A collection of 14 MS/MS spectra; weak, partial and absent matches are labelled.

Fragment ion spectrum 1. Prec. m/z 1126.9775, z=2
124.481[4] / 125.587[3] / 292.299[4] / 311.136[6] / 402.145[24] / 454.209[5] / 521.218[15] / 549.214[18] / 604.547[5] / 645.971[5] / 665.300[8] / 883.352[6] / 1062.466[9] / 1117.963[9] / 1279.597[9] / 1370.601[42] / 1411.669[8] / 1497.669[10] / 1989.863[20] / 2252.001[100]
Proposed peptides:
1. C(cam)SPGFEGDVYLGC(cam)HPIEC(cam)R, uncertain
Assignments:
402.145  b4
521.218  a5
549.214  b5
1117.963  prec-H2O++

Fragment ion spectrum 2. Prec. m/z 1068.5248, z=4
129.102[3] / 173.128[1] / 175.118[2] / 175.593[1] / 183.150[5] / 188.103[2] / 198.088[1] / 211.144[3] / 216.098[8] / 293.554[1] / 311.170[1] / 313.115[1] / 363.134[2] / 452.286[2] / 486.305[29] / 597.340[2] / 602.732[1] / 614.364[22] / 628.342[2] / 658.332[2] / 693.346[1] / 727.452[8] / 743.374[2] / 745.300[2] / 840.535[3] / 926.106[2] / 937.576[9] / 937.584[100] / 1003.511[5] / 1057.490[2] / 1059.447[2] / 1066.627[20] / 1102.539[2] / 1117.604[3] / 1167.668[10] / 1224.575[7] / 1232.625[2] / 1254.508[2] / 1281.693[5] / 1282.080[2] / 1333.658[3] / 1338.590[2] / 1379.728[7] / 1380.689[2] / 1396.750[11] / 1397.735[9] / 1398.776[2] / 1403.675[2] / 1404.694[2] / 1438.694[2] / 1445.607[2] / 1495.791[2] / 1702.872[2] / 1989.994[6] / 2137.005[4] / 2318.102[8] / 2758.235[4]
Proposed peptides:
1. NTLGNKPMFIDTAVAEKDEQDENNTVDNTEPLIQPTLR, probable
Assignments:
175.118  y1
183.150  int PL-CO
188.103  a2
198.088  b2-H2O
211.144  int PL
216.098  b2
311.170  b3-H2O
452.286  int PLIQ
486.305  y4
597.340  y5-NH3
614.364  y5
628.342  b6
658.332  b12-NH3++
693.346  b13-H2O++
727.452  y6
743.374  b14-NH3++
840.535  y7
926.106  b25+++
937.584  y8
1003.511  b9
1066.627  y9
1167.668  y10
1281.693  y11
1379.728  y12-NH3
1396.750  y12
1403.675  b13
1495.791  y13
1702.872  b16
2318.102  b21
2758.235  b25-H2O

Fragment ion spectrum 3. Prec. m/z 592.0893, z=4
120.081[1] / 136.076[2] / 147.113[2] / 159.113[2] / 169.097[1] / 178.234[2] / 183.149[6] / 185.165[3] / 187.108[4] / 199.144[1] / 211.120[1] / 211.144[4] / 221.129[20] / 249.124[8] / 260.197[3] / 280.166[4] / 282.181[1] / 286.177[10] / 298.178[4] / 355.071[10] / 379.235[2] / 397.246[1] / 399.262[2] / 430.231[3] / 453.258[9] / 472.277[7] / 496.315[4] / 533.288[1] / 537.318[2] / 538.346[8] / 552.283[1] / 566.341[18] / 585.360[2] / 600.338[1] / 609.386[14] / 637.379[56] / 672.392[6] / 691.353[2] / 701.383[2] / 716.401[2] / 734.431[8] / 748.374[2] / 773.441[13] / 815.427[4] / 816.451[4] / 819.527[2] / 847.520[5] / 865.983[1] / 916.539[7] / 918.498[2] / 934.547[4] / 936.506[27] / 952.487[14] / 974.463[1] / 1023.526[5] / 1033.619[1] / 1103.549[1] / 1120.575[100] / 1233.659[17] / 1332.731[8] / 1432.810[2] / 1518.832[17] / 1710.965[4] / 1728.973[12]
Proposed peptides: no peptide assigned

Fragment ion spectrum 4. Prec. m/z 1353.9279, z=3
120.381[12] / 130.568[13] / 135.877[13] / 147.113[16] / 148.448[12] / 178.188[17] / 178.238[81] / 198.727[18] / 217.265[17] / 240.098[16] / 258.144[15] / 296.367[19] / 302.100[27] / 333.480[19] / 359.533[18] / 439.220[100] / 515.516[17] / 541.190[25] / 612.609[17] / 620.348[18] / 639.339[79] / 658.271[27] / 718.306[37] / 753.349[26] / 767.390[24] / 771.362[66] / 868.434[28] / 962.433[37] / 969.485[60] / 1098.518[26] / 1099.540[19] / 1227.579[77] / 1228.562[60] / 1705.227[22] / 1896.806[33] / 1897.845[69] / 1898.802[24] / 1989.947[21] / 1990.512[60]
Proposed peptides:
1. EQDGEVLPMGSTVEM(ox)LSTENPDNDEVEETTQSIYEK, uncertain
2. EQDGEVLPM(ox)GSTVEMLSTENPDNDEVEETTQSIYEK, uncertain
Assignments for the leading candidate:
147.113  y1
240.098  b2-H2O
258.144  y2-H2O
302.100  int DGE
439.220  y3
541.190  b5-H2O
639.339  y5
658.271  b6
753.349  b7-H2O
767.390  y6
771.362  b7
868.434  y7
969.485  y8
1098.518  y9
1227.579  y10
1896.806  y16

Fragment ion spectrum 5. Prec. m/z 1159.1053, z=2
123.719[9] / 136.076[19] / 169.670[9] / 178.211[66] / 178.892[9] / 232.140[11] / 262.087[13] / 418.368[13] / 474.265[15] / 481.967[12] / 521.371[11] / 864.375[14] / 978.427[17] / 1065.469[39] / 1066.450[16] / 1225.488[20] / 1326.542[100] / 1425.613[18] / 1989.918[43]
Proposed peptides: unknown

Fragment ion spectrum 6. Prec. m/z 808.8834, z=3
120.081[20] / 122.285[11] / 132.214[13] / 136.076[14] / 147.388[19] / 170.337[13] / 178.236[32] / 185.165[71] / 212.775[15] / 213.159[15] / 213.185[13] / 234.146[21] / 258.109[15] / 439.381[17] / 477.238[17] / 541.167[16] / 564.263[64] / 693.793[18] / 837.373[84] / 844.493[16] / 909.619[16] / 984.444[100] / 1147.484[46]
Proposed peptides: no confident match

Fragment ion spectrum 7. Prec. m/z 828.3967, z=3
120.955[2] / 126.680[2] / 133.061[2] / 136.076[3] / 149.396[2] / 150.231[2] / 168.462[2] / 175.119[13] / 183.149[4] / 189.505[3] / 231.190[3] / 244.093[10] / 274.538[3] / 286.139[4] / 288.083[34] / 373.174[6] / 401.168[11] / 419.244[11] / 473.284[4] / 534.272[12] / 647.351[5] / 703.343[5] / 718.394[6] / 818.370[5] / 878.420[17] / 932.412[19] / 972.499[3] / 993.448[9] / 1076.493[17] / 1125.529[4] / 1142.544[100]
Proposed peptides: unassigned

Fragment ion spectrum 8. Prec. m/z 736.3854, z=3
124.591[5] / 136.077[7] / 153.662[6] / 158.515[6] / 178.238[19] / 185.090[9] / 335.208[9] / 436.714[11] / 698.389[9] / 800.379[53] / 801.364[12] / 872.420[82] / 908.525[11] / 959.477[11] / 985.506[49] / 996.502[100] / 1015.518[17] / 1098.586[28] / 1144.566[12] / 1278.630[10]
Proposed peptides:
1. SPVPEPQATTTPSTGSTKRHK, uncertain
Assignments:
185.090  b2
335.208  y5++
1098.586  y10

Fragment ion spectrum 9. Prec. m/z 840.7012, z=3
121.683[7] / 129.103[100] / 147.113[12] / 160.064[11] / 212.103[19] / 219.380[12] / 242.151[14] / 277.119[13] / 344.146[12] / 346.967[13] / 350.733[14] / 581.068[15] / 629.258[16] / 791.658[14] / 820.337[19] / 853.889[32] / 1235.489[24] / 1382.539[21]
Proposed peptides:
1. DMKFEYPNIFGDKDGDEDQEK, uncertain
Assignments:
129.103  y1-H2O
147.113  y1
820.337  y7
853.889  y15++
1235.489  y11

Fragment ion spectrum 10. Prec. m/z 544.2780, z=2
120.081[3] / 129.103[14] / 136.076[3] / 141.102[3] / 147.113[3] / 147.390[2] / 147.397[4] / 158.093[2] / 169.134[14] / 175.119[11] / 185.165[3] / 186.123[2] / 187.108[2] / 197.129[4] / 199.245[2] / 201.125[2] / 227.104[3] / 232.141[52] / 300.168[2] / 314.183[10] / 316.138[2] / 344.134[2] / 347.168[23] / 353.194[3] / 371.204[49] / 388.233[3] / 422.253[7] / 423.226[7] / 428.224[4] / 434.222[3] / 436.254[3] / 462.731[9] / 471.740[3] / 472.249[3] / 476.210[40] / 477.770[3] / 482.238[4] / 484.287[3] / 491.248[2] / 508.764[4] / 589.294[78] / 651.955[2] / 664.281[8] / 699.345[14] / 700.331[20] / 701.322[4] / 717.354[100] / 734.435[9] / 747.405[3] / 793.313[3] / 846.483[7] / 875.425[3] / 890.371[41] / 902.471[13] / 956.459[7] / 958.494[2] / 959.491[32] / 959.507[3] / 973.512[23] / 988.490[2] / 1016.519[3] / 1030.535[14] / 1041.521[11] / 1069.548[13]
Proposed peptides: unknown

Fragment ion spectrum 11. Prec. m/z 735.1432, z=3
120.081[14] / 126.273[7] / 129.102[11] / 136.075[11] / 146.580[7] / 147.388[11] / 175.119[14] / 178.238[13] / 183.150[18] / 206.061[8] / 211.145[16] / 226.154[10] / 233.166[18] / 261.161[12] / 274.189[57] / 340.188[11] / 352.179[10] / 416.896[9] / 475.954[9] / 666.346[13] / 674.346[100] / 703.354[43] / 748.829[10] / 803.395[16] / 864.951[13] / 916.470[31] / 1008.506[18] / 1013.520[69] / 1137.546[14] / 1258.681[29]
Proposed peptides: unidentified

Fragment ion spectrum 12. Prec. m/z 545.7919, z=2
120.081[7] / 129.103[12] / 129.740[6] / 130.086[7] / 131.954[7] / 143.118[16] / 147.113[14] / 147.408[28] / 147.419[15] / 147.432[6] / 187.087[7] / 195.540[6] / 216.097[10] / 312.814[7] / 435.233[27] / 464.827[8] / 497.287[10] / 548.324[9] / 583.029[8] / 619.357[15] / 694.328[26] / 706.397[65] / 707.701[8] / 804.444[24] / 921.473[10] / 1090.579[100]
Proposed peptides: unidentified

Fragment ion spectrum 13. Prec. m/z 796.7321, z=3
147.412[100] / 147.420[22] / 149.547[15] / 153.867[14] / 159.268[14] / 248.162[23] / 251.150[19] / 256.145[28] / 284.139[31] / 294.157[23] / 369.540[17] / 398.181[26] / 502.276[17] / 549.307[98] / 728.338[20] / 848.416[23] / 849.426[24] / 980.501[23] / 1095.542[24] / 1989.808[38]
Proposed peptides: unidentified

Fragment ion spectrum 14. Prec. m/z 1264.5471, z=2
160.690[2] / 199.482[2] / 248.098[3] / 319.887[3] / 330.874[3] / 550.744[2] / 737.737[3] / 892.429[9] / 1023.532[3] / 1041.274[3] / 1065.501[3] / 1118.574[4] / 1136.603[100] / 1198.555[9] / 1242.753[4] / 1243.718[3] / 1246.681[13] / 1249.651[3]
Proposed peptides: unassigned

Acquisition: Species in the dataset: Spodoptera frugiperda and Trichoplusia ni. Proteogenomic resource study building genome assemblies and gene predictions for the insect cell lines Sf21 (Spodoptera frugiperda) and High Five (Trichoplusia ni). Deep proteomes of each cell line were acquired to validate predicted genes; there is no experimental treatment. Protease for the digest: trypsin. Multiply charged fragments may be listed at their singly charged m/z, since the data were charge-deconvoluted.